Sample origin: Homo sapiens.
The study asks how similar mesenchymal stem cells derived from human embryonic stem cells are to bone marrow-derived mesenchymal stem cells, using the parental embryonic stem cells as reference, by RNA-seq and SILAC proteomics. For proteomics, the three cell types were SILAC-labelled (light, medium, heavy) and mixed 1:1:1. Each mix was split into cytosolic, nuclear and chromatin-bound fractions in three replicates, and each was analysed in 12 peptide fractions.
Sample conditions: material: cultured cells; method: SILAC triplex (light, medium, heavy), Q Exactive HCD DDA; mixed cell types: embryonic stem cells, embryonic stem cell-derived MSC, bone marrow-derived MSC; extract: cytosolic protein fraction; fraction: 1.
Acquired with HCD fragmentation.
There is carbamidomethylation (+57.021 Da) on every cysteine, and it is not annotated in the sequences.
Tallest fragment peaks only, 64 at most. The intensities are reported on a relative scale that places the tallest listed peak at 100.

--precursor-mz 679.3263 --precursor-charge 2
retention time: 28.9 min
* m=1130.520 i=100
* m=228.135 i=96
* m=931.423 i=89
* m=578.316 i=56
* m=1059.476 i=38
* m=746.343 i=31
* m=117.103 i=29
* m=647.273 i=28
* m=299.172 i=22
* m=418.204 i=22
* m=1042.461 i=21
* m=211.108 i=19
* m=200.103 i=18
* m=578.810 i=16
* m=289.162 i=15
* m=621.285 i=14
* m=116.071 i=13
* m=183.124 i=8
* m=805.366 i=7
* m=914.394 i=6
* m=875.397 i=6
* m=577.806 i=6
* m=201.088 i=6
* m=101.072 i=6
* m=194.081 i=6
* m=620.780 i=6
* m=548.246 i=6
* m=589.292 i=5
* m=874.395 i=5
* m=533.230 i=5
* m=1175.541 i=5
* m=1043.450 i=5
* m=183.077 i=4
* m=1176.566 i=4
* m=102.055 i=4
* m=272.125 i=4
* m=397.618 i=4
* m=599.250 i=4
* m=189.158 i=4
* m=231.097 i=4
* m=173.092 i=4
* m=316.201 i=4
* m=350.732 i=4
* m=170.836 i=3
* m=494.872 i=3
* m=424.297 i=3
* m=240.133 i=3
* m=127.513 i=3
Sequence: VQAQGQVNDENR - confident
Calculated monoisotopic mass: 1356.6382 Da
Explained intensity: 70%
Cleavages seen: 9 of 11
Protein: Protein LSM14 homolog B (LSM14B, Q9BX40)
Residues: 206-217
Organism: Homo sapiens
Interpreted peaks: 101.072 imm Q; 102.055 imm E; 200.103 int(QA); 211.108 b2-NH3; 228.135 b2; 289.162 y2; 299.172 b3; 418.204 y3; 533.230 y4; 620.780 y11-H2O^2; 621.285 y11-NH3^2; 647.273 y5; 746.343 y6; 874.395 y7; 914.394 y8-NH3; 931.423 y8; 1042.461 y9-NH3; 1059.476 y9; 1130.520 y10